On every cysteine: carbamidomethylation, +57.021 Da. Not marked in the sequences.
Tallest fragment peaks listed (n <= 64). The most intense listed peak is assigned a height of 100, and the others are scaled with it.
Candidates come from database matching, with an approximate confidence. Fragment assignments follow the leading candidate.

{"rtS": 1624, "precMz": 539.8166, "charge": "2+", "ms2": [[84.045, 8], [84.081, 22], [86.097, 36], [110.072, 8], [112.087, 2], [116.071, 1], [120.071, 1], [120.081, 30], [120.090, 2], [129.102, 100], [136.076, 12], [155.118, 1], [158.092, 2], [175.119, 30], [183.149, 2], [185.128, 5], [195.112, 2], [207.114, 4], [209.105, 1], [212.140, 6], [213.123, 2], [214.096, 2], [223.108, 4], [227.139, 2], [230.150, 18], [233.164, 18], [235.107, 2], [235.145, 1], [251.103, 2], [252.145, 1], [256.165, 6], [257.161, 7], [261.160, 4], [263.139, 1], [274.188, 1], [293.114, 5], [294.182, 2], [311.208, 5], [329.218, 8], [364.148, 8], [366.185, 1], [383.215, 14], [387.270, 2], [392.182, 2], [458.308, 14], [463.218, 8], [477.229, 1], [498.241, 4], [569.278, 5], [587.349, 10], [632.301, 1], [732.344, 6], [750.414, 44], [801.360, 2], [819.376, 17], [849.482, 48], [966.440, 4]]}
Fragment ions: y(1) (175.119), y(2) (274.188), y(3) (387.270), y(4) (458.308), y(5) (587.349), y(5)++ (294.182), y(6) (750.414), y(7) (849.482), b(2) (230.150), b(3) (329.218), y(1)-NH3 (158.092), y(2)-NH3 (257.161), b(2)-H2O (212.140), b(2)-NH3 (213.123), b(3)-H2O (311.208), internal AI (185.128), internal VY-CO (235.145), internal VY (263.139), internal YE (293.114), internal YEA (364.148), internal VYE (392.182), internal VYEA (463.218), immonium E-H2O (84.045), immonium K-NH3 (84.081), immonium L/I (86.097), immonium R-NH3 (112.087), immonium Y (136.076)
Assignment: TKVYEAIVR
Confidence: secure
Modified residues: none; Mass error: +0.4 ppm; Matched intensity: 56%; Backbone bonds with an ion: 7 of 8; Residues the ladder does not order: T1-K2
Likely co-fragmented peptide: IFSYADAHR, charge 2, m/z 540.27; its peaks: b(2) (261.160), y(3) (383.215), y(4) (498.241), y(5) (569.278), y(6) (732.344), y(7) (819.376), y(8) (966.440)

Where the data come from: Derived from Hyphomicrobium sp. MC8b. The sample: strain: MC8b; material: cells; medium: mineral minimal medium; time: exponential phase; genome: PRJEB40967. Proteolytic enzyme: trypsin. The instrument was Q Exactive HF.